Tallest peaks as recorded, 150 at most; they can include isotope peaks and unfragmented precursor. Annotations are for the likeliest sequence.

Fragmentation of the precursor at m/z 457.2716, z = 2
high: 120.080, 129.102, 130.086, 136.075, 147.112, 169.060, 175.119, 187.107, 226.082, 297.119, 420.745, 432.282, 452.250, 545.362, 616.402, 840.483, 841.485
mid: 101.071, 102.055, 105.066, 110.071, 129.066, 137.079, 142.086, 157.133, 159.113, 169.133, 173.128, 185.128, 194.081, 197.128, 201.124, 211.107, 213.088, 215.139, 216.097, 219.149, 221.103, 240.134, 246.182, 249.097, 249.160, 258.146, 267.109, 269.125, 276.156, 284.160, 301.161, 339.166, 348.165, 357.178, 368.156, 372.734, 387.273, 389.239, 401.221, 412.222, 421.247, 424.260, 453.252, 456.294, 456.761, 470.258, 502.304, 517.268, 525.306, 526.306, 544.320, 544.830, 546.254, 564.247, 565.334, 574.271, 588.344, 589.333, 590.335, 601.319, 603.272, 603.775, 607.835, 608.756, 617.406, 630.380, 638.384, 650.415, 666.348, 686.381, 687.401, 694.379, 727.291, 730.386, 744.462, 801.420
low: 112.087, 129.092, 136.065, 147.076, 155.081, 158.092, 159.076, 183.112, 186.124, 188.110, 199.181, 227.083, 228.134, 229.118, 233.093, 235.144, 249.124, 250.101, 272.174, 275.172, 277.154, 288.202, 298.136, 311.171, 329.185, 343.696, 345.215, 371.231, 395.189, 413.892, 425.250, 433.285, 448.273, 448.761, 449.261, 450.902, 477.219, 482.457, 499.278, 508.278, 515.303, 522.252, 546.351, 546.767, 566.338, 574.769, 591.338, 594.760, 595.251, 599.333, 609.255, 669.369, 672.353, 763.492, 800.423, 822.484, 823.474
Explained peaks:
| m/z | ion |
|---|---|
| 147.112 | y1 |
| 276.156 | y2 |
| 389.239 | y3 |
| 630.380 | y5 |
| 284.160 | b2 |
| 412.222 | b3 |
| 525.306 | b4 |
| 638.384 | b5 |
| 129.102 | y1-H2O |
| 130.086 | y1-NH3 |
| 258.146 | y2-H2O |
| 371.231 | y3-H2O |
| 395.189 | b3-NH3 |
| 508.278 | b4-NH3 |
| 448.273 | precursor-H2O^2+ |
| 448.761 | precursor-NH3^2+ |
| 101.071 | Imm-Q |
| 102.055 | Imm-E |
| 449.261 | precursor-NH3^2+ M+1 |
| 526.306 | b4 M+1 |
Interpretation: (ac)-IQQLIEK, 90%
Modifications: acetylation on the N-terminus; Elemental formula: C41H72N10O13; Calculated monoisotopic mass: 912.5280 Da; Error: +0.7 ppm; Bond coverage: 5 of 6; Precursor neutral mass: 912.529 Da; Residues whose order the peaks leave open: I1-Q2

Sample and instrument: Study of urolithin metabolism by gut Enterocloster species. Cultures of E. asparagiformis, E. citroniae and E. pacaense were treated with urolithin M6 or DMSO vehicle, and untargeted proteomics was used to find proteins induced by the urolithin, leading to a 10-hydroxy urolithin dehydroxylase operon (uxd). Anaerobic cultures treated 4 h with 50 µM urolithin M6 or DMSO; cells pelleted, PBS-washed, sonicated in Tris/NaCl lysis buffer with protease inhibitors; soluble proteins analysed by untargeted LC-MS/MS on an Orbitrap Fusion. Sample details: material: cell lysate; treatment: vehicle (DMSO); time: 4 h. Proteins were subjected to digestion with trypsin. Spectra from Orbitrap Fusion.